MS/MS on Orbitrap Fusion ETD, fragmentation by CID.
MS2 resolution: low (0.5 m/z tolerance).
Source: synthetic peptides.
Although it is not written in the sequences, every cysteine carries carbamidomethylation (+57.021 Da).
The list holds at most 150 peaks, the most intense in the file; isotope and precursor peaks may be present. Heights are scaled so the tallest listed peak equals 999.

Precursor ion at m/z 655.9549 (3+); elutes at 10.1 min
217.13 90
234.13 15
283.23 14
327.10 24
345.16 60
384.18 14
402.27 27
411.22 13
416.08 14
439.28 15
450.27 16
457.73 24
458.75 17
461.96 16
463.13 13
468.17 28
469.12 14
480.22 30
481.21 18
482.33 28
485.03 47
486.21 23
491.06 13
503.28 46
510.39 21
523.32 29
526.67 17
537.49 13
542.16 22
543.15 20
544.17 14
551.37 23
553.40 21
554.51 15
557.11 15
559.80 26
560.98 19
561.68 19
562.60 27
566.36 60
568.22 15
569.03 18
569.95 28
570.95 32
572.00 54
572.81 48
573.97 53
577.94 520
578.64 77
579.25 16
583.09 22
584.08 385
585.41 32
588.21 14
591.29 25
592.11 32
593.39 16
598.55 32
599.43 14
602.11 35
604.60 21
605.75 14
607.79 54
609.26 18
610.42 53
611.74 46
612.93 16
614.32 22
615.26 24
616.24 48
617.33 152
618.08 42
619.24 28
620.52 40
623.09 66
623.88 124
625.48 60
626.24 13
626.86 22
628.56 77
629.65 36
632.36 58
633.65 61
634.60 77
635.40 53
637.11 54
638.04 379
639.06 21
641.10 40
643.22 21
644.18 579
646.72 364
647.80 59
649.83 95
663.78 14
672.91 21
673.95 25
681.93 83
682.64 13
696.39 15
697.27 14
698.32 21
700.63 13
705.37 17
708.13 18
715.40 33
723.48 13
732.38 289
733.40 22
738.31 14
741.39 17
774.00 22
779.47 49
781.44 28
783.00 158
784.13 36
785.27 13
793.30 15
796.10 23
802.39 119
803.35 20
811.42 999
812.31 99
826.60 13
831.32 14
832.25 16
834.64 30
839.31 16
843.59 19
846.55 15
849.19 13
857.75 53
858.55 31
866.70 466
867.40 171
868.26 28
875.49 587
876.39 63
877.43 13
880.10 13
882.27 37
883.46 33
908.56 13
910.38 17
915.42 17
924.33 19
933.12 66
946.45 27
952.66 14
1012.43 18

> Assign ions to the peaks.
632.36 -> y6+, 779.47 -> y7+ +M(ox), 617.33 -> y11++, 681.93 -> y12++ +E, 732.38 -> y13++ +T, 783.00 -> y14++ +T, 811.42 -> y15++ +G, 875.49 -> y16++ +Q, 584.08 -> y16+++, 217.13 -> b2+ +TD, 345.16 -> b3+ +Q, 402.27 -> b4+ +G, 503.28 -> b5+ +T, 802.39 -> b8-H2O+ or y15-H2O++

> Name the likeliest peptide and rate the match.
- TDQGTTESTEHM(ox)GQNVSK	99%

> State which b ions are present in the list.
b2, b3, b4 and b5.

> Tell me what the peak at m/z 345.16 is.
Identity of m/z 345.16: b3+ - the first 3 residues (TDQ), charge 1+.